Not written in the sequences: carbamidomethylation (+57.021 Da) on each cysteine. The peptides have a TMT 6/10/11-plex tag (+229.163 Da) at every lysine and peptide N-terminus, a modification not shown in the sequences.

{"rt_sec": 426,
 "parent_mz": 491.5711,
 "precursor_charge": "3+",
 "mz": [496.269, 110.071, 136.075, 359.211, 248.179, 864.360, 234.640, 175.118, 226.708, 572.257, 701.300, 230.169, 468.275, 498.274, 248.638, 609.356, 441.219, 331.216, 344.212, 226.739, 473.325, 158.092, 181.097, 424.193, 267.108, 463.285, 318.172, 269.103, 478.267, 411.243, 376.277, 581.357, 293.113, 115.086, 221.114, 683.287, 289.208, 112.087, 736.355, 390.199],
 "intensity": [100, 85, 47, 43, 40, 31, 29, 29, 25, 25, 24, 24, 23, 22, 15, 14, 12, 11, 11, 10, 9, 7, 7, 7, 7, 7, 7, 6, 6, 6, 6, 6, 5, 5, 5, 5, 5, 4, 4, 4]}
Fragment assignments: 175.118 (y1), 441.219 (y3), 221.114 (y3^2), 572.257 (y4), 701.300 (y5), 864.360 (y6), 359.211 (b1), 496.269 (b2), 248.638 (b2^2), 609.356 (b3), 158.092 (y1-17), 424.193 (y3-17), 683.287 (y5-18), 331.216 (a1), 468.275 (a2), 581.357 (a3), 267.108 (int. HE), 269.103 (int. MH), 293.113 (int. YE), 110.071 (imm(H)), 112.087 (imm(R-17)), 136.075 (imm(Y)), 230.169 (intact tag)
Best match: EHIYEMHER - 0.90
Modified residues: only the fixed ones; Formula: C61[13C]4H98N17[15N]O19S; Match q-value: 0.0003; Protein: (thale cress) hypothetical protein (AXX17_At1g61270, A0A178W1I8); Protein's organism: Arabidopsis thaliana; Precursor neutral mass: 1471.691 Da

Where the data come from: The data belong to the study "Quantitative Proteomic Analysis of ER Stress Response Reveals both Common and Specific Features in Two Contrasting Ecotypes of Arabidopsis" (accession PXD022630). Sample origin: Arabidopsis thaliana. Peptides were produced with trypsin as the protease. Measured on Q Exactive (HCD).